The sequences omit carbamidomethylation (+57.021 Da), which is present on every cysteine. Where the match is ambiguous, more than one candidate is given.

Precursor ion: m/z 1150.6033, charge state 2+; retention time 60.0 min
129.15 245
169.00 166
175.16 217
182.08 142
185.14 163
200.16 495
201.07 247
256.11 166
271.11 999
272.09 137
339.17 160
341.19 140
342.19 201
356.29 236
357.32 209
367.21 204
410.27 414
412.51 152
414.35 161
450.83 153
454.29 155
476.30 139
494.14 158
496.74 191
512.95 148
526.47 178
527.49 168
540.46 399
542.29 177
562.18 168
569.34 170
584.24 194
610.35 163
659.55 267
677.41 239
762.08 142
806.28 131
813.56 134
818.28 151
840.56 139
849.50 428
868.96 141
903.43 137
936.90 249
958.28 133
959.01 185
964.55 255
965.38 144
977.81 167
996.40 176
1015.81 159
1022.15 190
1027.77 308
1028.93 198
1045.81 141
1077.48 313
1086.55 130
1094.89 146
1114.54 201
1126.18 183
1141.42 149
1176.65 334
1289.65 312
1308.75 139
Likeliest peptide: AQALAEAGADLLVIDTAHGHQAK (confidence 99%)
Calculated mass: 2299.1921 Da; Precursor error: -0.0 ppm; Matched intensity: 39%; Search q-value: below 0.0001; Observed mass: 2299.192 Da
Labelled peaks: y(5) at 540.46, y(6) at 677.41, y(8) at 849.50, y(9) at 964.55, y(10) at 1077.48, y(11) at 1176.65, y(12) at 1289.65, y(19)++ at 959.01, y(20)++ at 1015.81, b(2) at 200.16, b(3) at 271.11, b(6) at 584.24, y(1)-H2O at 129.15, b(2)-H2O at 182.08, b(4)-NH3 at 367.21, a(4) at 356.29, y(9) M+1 at 965.38

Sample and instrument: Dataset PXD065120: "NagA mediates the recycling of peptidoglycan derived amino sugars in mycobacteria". Source organism: Mycolicibacterium smegmatis. Digestion protease: trypsin. Spectrometer: Orbitrap Fusion. Fragments were measured at unit resolution, so match them within 0.5 m/z.